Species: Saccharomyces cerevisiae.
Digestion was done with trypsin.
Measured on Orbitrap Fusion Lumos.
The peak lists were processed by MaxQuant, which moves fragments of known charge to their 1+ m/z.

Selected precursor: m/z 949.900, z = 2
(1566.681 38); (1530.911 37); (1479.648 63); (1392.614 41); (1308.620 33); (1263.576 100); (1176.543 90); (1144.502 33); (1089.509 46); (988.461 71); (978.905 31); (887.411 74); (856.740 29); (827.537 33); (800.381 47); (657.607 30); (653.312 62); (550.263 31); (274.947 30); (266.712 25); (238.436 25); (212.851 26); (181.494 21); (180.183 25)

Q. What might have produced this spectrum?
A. SMNSSESSTTSFSSGSTSK
Estimated confidence: confident
Lower-ranked matches: none

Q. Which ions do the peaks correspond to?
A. 653.312 = y7, 800.381 = y8, 887.411 = y9, 988.461 = y10, 1089.509 = y11, 1176.543 = y12, 1263.576 = y13, 1392.614 = y14, 1479.648 = y15, 1566.681 = y16